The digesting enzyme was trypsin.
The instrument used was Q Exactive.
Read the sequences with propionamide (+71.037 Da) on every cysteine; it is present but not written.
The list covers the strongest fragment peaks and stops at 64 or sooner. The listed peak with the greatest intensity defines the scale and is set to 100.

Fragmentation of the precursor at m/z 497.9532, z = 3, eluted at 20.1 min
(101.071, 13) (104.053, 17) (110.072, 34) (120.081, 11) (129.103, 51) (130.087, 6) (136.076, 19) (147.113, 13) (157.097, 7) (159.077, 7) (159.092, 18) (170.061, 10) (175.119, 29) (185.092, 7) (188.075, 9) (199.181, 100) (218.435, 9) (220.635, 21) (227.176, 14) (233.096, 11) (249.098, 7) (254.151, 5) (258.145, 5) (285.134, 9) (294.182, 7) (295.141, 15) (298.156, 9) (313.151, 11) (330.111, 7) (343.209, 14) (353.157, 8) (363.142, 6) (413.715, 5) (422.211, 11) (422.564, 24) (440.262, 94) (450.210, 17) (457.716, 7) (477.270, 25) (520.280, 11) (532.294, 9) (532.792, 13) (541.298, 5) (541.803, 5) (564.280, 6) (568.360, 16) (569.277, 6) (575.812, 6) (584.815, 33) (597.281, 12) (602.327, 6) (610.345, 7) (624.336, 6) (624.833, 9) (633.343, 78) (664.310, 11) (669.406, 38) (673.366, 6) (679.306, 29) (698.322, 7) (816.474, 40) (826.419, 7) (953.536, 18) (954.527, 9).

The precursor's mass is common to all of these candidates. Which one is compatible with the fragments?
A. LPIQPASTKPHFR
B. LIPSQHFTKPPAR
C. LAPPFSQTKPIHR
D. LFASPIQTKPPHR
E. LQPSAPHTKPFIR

Answer: B
Series b and y, matched ions: 2 for A, 13 for B, 2 for C, 1 for D and 1 for E.

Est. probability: 99%
Ion assignments:
199.18  a2
440.26  y4
633.34  y11²⁺
816.47  y7
669.41  y6
110.07  immonium H
584.82  y10²⁺
175.12  y1
477.27  y8²⁺
422.56  y11³⁺
220.64  y4²⁺
953.54  y8
450.21  int PSQH
568.36  y5
295.14  int PSQ-H2O
227.18  b2
343.21  y3
101.07  immonium Q
532.79  y9-NH3²⁺
597.28  int PSQHF
120.08  immonium F
313.15  int PSQ
624.83  y11-NH3²⁺
532.29  y9-H2O²⁺
285.13  int HF
353.16  int SQH
185.09  int PS
698.32  int PSQHFT
157.10  int PS-CO
624.34  y11-H2O²⁺
575.81  y10-H2O²⁺
541.80  y9²⁺ 13C
541.30  y9²⁺